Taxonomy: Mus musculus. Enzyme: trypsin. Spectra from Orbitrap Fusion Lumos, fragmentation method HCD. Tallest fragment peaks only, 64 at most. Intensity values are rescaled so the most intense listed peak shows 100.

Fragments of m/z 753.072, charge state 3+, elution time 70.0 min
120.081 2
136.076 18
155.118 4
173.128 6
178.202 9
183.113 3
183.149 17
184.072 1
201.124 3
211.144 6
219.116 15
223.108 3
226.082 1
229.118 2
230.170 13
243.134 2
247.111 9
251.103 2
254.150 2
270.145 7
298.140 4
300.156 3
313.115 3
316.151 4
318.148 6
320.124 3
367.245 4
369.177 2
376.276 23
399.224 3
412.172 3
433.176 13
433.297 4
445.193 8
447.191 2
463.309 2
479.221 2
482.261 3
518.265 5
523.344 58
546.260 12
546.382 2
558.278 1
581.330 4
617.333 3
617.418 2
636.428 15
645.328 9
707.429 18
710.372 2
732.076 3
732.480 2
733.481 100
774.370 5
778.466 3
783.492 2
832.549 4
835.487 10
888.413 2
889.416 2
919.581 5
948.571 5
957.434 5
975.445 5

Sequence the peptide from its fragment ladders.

A neutral mass of 2256.194 Da follows from the precursor at m/z 753.072 with charge 3+.

The y ions, taken from the C-terminus, build up from water plus a proton (19.018):
y1 376.276: +357.258 = K(+229.16)
y2 523.344: +147.068 = F
y3 636.428: +113.084 = L/I
y4 733.481: +97.053 = P
y5 832.549: +99.068 = V
y6 919.581: +87.032 = S
The gap from the last y ion to the whole peptide (MH+) is 1337.62, which corresponds to an unread stretch

Series: b; read from: N-terminus; start: a proton (1.007):
b2 247.111: +246.104 = a gap that could be M(+15.99) + V
b3 318.148: +71.037 = A
b4 433.176: +115.028 = D
b5 546.260: +113.084 = L/I
b6 645.328: +99.068 = V
b7 774.370: +129.042 = E
b8 888.413: +114.043 = N
b9 975.445: +87.032 = S

b 975.445 plus y 919.581 differs from the neutral mass plus two protons by 363.18 = an unread stretch

What the steps support is <gap 246.104>ADLVENS<gap 363.18>SVPLFK(+229.16); they leave the rest open. L stands for leucine or isoleucine, which have the same mass.

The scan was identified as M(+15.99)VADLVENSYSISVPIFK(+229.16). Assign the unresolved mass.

M(+15.99)V weighs 246.104, for the gap of 246.104.
YSI weighs 363.179, for the gap of 363.18.
Peptide mass: 2256.191 Da (calculated).

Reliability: high, 99%
Peak annotations: imm F = 120.081, imm Y = 136.076, internal SI-CO = 173.128, b2-CH4SO+ = 183.113, internal PI-CO = 183.149, internal SI = 201.124, internal PI = 211.144, a2+ = 219.116, internal SY-CO = 223.108, internal DL = 229.118, tag ion = 230.170, b2+ = 247.111, internal SY = 251.103, b3-CH4SO+ = 254.150, internal ADL = 300.156, b3+ = 318.148, y4++ = 367.245, b4-CH4SO+ = 369.177, y1+ = 376.276, internal VADL = 399.224, b4+ = 433.176, b5-CH4SO+ = 482.261, a5+ = 518.265, y2+ = 523.344, b5+ = 546.260, b6-CH4SO+ = 581.330, a6+ = 617.333, y3+ = 636.428, b6+ = 645.328, b7-CH4SO+ = 710.372, y4+ = 733.481, b7+ = 774.370, y5+ = 832.549, b8+ = 888.413, b8+ isotope = 889.416, y6+ = 919.581, b9-H2O+ = 957.434, b9+ = 975.445